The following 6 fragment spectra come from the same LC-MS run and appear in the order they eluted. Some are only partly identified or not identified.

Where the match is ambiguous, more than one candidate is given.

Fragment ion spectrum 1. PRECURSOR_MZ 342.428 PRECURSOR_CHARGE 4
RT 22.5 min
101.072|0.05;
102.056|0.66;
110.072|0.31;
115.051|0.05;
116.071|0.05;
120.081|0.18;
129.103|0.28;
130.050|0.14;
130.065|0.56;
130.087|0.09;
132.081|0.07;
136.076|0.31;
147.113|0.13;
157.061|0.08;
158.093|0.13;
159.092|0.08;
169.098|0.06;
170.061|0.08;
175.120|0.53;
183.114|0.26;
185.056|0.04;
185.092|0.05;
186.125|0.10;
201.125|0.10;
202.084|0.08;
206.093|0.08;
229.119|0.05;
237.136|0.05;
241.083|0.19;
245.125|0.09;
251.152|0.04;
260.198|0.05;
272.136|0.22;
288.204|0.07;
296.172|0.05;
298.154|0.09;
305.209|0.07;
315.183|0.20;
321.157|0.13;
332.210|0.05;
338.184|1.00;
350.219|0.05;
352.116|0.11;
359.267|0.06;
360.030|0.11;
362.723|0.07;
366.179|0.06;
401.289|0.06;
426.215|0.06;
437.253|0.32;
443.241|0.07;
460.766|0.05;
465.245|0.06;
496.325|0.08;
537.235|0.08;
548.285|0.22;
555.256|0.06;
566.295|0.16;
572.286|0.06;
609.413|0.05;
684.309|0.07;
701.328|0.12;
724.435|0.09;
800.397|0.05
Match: KWQEEVEVYR at M+1 - 0.99
Mods: none
Explained intensity: 49%
Bond coverage: 8 of 9
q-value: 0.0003
Source protein: Apolipoprotein A-I (APOA1, A0A9L0RR06)
Organism: Equus caballus
Peak assignments: 101.072: imm. Q; 102.056: imm. E; 136.076: imm. Y; 158.093: b2++; 159.092: imm. W; 175.120: y1+; 201.125: internal EV-CO; 229.119: internal EV; 298.154: b2-NH3+; 315.183: b2+; 321.157: y2-NH3+; 338.184: y2+; 426.215: b3-NH3+; 437.253: y3+; 443.241: b3+; 548.285: y4-H2O+; 555.256: b4-NH3+; 566.295: y4+; 572.286: b4+; 701.328: b5+; 800.397: b6+

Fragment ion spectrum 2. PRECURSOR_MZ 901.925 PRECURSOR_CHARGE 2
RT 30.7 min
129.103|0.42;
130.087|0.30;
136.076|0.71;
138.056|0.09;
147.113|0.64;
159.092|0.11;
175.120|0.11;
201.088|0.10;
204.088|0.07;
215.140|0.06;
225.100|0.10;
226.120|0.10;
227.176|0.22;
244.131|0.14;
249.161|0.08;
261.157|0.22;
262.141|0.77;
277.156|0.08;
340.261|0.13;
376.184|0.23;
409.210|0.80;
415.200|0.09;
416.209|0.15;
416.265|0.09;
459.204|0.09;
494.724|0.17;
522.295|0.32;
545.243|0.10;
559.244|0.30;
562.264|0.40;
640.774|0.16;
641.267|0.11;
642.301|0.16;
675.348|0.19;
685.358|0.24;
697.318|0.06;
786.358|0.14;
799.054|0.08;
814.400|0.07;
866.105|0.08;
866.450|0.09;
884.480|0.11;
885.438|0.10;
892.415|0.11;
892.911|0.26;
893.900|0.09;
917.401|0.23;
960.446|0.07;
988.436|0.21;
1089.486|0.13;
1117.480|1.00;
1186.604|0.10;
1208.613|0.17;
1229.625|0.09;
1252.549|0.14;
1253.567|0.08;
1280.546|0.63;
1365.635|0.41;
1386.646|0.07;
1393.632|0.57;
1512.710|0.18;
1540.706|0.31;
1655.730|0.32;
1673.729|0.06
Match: RMGAPESGMAEYLFDK at M+1 - 0.99
Mods: none
Explained intensity: 76%
Bond coverage: 10 of 15
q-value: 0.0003
Peak assignments: 129.103: y1-H2O+; 130.087: y1-NH3+; 136.076: imm. Y; 147.113: y1+; 201.088: internal AE; 226.120: internal GAP; 244.131: y2-H2O+; 249.161: internal YL-CO; 262.141: y2+; 277.156: internal YL; 409.210: y3+; 416.209: b4+; 459.204: b9++; 494.724: b10++; 522.295: y4+; 559.244: b11++; 640.774: b12++; 642.301: b6+; 685.358: y5+; 697.318: b13++; 786.358: b8+; 814.400: y6+; 885.438: y7+; 892.415: prec-H2O++; 892.911: prec-NH3++; 917.401: b9+; 960.446: a10+; 988.436: b10+; 1089.486: a11+; 1117.480: b11+; 1252.549: a12+; 1280.546: b12+; 1365.635: a13+; 1393.632: b13+; 1512.710: a14+; 1540.706: b14+; 1655.730: b15+

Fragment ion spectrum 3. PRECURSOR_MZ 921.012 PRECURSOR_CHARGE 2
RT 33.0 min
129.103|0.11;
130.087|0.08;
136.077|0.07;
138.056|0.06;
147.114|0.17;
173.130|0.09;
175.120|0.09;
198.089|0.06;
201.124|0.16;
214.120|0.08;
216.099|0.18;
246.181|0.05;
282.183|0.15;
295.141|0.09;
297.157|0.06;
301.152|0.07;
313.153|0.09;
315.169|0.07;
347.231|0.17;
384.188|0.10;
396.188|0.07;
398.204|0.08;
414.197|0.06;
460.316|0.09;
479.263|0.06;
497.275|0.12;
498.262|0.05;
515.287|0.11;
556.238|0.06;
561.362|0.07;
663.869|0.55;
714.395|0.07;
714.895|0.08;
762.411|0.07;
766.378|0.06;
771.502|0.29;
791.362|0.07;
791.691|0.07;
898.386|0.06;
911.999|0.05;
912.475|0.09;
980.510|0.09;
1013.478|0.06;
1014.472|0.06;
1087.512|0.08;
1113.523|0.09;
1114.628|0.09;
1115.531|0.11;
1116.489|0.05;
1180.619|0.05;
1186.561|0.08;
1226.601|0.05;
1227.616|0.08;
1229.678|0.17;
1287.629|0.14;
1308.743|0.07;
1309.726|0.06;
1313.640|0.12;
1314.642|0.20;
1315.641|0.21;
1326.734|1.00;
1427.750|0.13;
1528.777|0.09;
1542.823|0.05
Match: LSVNTPN[Deamidated]SQQPLTITVK - 0.40 / LSVNTPNSQQ[Deamidated]PLTITVK - 0.30 / LSVNTPNSQ[Deamidated]QPLTITVK - 0.25
These differ only in where the modification sits.
Source protein: Complement C3 (C3, A0A9L0SDT3)
Organism: Equus caballus
Peak assignments, taking the likeliest candidate: 129.103: y1-H2O+; 130.087: y1-NH3+; 147.114: y1+; 173.130: a2+; 198.089: internal NT-H2O; 201.124: b2+; 214.120: internal VN; 216.099: internal NT; 246.181: y2+; 282.183: b3-H2O+; 295.141: internal NTP-H2O; 297.157: internal VNT-H2O; 301.152: internal SVN; 313.153: internal NTP; 315.169: internal VNT; 347.231: y3+; 460.316: y4+; 497.275: b5-H2O+; 498.262: b5-NH3+; 515.287: b5+; 556.238: internal PN[Deamidated]SQQ; 561.362: y5+; 663.869: y12++; 714.395: y13++; 714.895: y13++ isotope; 762.411: y14-H2O++; 771.502: y7+; 911.999: prec-H2O++; 1229.678: y11+; 1326.734: y12+

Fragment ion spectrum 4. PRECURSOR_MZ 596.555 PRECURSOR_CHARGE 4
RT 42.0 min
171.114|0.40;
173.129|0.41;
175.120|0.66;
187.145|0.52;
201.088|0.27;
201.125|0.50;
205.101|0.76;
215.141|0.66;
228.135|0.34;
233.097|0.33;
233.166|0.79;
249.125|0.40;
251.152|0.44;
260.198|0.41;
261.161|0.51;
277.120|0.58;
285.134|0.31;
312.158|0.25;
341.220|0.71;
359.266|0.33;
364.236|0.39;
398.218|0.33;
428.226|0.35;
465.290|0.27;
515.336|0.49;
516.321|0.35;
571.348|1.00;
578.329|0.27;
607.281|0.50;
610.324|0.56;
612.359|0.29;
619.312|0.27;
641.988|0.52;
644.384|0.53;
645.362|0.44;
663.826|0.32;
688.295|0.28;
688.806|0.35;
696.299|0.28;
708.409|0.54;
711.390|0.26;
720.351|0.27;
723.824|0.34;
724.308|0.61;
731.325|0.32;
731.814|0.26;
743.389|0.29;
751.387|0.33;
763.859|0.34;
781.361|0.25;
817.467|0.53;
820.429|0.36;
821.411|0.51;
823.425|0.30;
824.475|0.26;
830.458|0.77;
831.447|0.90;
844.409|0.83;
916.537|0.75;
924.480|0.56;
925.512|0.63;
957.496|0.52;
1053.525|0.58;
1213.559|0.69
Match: MTLLHFLAELC[Carbamidomethyl]ETDHPDVLK at M+1 - 0.99
Mods: carbamidomethylation on C11
Explained intensity: 29%
Bond coverage: 13 of 19
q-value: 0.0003
Source protein: Protein diaphanous homolog 1 (DIAPH1, F6Y6I7)
Organism: Equus caballus
Peak assignments: 205.101: a2+; 233.097: b2+; 260.198: y2+; 312.158: internal PDV; 359.266: y3+; 364.236: internal LLH; 398.218: internal LHF; 571.348: y5+; 607.281: y10++; 641.988: y16+++; 663.826: y11++; 708.409: y6+; 743.389: b6+; 763.859: y13++; 823.425: y7+; 924.480: y8+; 1053.525: y9+; 1213.559: y10+

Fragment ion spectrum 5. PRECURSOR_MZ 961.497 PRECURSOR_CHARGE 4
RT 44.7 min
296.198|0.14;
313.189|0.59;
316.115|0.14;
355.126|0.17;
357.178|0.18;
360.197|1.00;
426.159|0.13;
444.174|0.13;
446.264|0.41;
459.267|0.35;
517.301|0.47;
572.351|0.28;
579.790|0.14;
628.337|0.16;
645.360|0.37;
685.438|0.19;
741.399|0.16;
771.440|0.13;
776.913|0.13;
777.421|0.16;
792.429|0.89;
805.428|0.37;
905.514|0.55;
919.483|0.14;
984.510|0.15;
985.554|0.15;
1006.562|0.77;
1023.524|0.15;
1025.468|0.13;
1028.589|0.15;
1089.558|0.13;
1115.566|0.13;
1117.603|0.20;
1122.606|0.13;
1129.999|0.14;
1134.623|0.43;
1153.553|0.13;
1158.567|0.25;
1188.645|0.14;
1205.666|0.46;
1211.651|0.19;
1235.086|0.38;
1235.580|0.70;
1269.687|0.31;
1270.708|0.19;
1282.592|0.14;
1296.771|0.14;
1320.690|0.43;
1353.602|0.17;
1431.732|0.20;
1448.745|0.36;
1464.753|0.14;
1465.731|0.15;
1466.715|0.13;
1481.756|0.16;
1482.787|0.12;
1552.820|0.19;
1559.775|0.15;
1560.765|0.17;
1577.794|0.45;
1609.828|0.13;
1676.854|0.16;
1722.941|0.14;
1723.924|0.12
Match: M[Oxidation]LVVLLQANRDPDAGIDEAQVEQDAQTLFQAGELK at M+1 - 0.98
Mods: oxidation on M1
Explained intensity: 71%
Bond coverage: 22 of 34
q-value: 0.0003
Peak assignments: 296.198: b3-CH4SO+; 313.189: internal LQA; 316.115: internal DEA; 357.178: internal QVE; 360.197: b3+; 444.174: internal DEAQ; 446.264: y4+; 459.267: b4+; 517.301: y5+; 572.351: b5+; 628.337: y6-NH3+; 645.360: y6+; 685.438: b6+; 741.399: b13++; 776.913: b14++; 777.421: b14++ isotope; 792.429: y7+; 805.428: b15++; 905.514: y8+; 919.483: b17++; 1006.562: y9+; 1117.603: y10-NH3+; 1134.623: y10+; 1188.645: y11-NH3+; 1205.666: y11+; 1269.687: b11+; 1320.690: y12+; 1431.732: y13-NH3+; 1448.745: y13+; 1464.753: b13-NH3+; 1552.820: b14+; 1559.775: y14-H2O+; 1560.765: y14-NH3+; 1577.794: y14+; 1609.828: b15+; 1676.854: y15+; 1722.941: b16+

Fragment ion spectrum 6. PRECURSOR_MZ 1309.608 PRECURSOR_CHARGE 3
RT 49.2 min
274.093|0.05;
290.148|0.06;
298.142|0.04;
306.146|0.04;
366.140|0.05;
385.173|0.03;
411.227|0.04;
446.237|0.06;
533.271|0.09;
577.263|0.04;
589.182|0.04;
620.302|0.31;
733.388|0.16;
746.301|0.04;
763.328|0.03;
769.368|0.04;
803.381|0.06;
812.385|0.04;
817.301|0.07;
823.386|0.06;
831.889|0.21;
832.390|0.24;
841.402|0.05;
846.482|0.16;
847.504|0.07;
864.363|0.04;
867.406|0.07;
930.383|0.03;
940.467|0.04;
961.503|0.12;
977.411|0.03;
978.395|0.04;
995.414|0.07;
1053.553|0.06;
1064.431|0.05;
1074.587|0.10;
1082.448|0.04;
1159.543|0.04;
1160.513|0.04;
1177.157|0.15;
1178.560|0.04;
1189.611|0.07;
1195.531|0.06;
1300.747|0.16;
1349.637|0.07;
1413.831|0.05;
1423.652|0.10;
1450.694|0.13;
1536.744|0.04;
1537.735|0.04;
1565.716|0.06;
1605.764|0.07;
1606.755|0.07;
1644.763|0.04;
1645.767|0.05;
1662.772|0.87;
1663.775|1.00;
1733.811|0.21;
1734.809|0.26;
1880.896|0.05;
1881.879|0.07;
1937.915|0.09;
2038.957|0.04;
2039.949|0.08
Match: YLGNEDATMSILDISMMTGFAPDTC[Carbamidomethyl]DLDLLSSGVDR at M+3 - 0.99
Mods: carbamidomethylation on C25
Explained intensity: 82%
Bond coverage: 25 of 35
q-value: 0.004
Source protein: Complement C3 (C3, A0A9L0RG95)
Organism: Equus caballus
Peak assignments: 290.148: y2+; 306.146: internal TGF; 385.173: internal APDT; 446.237: y4+; 533.271: y5+; 577.263: b5+; 620.302: y6+; 733.388: y7+; 746.301: b7-NH3+; 763.328: b7+; 823.386: y15-NH3++; 831.889: y15++; 832.390: y15++ isotope; 846.482: y8+; 864.363: b8+; 867.406: y16++; 961.503: y9+; 977.411: b9-H2O+; 978.395: b9-NH3+; 995.414: b9+; 1064.431: b10-H2O+; 1074.587: y10+; 1082.448: b10+; 1189.611: y11+; 1195.531: b11+; 1349.637: y12+; 1423.652: b13+; 1450.694: y13+; 1536.744: b14+; 1537.735: b14+ isotope; 1565.716: y14+; 1605.764: b15-H2O+; 1606.755: b15-NH3+; 1644.763: y15-H2O+; 1645.767: y15-NH3+; 1662.772: y15+; 1663.775: y15+ isotope; 1733.811: y16+; 1734.809: y16+ isotope; 1880.896: y17+; 1937.915: y18+; 2038.957: y19+; 2039.949: y19+ isotope

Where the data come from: Taxonomy: Equus caballus. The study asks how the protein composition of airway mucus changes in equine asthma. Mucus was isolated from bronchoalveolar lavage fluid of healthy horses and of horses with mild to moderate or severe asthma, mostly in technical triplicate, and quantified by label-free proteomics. Alcian Blue precipitation of mucus from cell-free BALF, resolubilisation, dialysis, FASP with Lys-C/trypsin digestion, C18 StageTip desalting; nano-LC (PepMap C18, 50 cm) on Q Exactive HF, data-dependent top-15, label-free quantification. The proteins had been digested by trypsin. Instrument used: Q Exactive HF. Fragmentation used: HCD.